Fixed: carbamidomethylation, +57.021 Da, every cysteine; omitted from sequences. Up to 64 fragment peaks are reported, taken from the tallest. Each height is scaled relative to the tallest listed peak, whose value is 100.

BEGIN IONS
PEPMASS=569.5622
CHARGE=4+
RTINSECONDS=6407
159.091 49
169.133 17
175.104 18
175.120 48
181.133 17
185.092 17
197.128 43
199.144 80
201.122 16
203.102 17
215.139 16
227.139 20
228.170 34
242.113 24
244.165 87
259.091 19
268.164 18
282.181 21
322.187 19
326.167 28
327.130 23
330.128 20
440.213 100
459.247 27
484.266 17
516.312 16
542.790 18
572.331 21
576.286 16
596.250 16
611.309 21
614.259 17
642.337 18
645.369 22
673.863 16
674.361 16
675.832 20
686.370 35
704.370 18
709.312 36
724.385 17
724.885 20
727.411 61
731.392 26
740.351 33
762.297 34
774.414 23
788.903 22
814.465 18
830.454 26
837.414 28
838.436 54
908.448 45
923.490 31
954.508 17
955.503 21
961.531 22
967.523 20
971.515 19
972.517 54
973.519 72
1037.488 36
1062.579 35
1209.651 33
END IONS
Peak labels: 175.12 y1 +R, 322.19 y2 +F, 459.25 y3 +H, 572.33 y4 +L, 686.37 y5 +N, 814.47 y6 +K, 961.53 y7 +F, 1062.58 y8 +T, 1209.65 y9 +F, 673.86 y10++ +H, 724.39 y11++ +T, 788.90 y12++ +E, 838.44 y13++ +V, 923.49 y15++ +GI, 228.17 b2 +VK, 731.39 b13++, 674.36 y10++ iso1, 724.89 y11++ iso1
Best candidate: VKTTGIVETHFTFKNLHFR
Confidence: 99%
Formula: C106H163N29O27; Matched intensity: 26%; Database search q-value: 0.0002; Protein match: Guanine nucleotide-binding protein G(o) subunit alpha (Gnao1, P18872); Protein positions: 180-198; Species: Mus musculus; Order not shown by the fragments: V1-K2, G5-I6

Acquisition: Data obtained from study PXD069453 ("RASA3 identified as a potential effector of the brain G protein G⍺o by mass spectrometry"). The sample was taken from Mus musculus. Sample details: material: whole brain lysate immunoprecipitate; treatment: anti-Gαo IP, GTPγS; dose: 100 µM nucleotide; extract: gel plug in-gel tryptic digest. For digestion, trypsin was used. Acquisition details: instrument Q Exactive Plus, fragmentation HCD.